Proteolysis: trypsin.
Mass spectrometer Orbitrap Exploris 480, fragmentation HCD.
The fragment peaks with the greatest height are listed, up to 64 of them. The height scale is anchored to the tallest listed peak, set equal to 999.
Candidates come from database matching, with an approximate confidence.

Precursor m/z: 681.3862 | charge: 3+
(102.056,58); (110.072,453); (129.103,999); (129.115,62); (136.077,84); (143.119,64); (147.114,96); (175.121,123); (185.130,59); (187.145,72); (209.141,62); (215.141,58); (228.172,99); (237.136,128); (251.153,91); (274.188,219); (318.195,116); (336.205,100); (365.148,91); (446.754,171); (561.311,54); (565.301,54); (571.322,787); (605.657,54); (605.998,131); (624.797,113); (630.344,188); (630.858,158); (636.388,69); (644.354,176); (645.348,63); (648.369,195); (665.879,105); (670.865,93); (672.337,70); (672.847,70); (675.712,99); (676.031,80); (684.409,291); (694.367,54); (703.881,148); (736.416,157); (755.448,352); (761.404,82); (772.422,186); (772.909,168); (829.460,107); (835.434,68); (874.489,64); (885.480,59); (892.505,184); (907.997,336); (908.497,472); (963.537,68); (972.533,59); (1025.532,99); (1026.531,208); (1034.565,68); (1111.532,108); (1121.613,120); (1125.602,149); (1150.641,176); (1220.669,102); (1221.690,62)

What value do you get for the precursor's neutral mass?
2041.137 Da, obtained as 3 × (m/z − 1.00728).

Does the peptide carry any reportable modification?
No, none.

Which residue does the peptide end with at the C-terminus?
It is arginine (R).

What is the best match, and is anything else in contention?
VKGTIHWVSAAHALPAEVR
Estimated probability: 0.99

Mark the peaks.
102.06 -> immonium E, 110.07 -> immonium H, 129.12 -> immonium R, 175.12 -> y1, 185.13 -> AL internal, 187.15 -> TI-CO internal, 215.14 -> TI internal, 228.17 -> b2, 251.15 -> IH internal, 274.19 -> y2, 446.75 -> y8++, 561.31 -> y11++, 571.32 -> y5, 636.39 -> b6, 644.35 -> b12++, 670.87 -> b13-H2O++, 675.71 -> p-NH3+++, 684.41 -> y6, 703.88 -> y13++, 736.42 -> b14++, 755.45 -> y7, 772.42 -> y14++, 874.49 -> y8-H2O, 892.51 -> y8, 908.00 -> y17++, 908.50 -> y17++ 13C, 963.54 -> y9, 1034.57 -> y10, 1121.61 -> y11, 1150.64 -> b11, 1220.67 -> y12

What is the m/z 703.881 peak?
m/z 703.881, ion y13++, the last 13 residues (WVSAAHALPAEVR), charge 2+.

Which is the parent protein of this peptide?
Glutamine--tRNA ligase (glnS, A0A4P6I5M8, Solidesulfovibrio carbinolicus), residues 465 to 483.